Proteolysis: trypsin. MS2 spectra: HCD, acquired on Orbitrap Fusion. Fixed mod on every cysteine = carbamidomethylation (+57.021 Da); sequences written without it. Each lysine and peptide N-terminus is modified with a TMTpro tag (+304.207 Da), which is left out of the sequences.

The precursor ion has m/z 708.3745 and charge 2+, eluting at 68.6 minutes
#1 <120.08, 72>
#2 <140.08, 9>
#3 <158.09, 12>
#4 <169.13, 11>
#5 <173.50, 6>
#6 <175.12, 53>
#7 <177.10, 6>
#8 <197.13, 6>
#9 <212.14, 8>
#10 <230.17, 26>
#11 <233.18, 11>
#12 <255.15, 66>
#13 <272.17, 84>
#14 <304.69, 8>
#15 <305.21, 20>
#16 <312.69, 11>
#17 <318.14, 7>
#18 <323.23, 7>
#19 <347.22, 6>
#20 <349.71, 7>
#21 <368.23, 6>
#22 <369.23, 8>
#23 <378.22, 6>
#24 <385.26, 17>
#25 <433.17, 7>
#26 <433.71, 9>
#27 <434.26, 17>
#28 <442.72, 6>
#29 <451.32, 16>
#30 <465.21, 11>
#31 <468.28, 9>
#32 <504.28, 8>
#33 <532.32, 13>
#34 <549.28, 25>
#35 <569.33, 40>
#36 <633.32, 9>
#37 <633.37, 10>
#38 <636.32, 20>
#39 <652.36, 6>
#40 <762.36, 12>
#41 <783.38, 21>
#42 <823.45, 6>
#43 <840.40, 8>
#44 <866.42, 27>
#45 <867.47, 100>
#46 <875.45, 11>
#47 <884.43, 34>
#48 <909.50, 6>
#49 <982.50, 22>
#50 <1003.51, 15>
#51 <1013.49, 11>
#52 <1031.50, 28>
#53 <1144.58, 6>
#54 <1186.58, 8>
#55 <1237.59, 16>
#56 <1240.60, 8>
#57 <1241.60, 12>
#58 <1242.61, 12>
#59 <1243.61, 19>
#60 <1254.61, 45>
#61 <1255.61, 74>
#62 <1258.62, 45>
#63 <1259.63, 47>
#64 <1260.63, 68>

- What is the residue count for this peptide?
  9 residues.

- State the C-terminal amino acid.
  Arginine (R)

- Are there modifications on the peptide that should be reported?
  Negative.

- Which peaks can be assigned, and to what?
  {"120.08": "immonium F", "158.09": "y1-NH3", "175.12": "y1", "255.15": "y2-NH3", "272.17": "y2", "305.21": "whole tag", "368.23": "y3-NH3", "385.26": "y3", "434.26": "b1", "532.32": "y4", "549.28": "b2", "633.37": "y5", "636.32": "b3", "783.38": "b4", "866.42": "b5-H2O", "867.47": "y7", "884.43": "b5", "982.50": "y8", "1003.51": "a6", "1013.49": "b6-H2O", "1031.50": "b6", "1144.58": "b7"}

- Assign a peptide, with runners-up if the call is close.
  EDSFTFIPR 0.99

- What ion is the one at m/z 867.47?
  That peak, m/z 867.47, is y7: the last 7 residues (SFTFIPR), charge 1+.

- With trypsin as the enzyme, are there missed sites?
  Count: 0.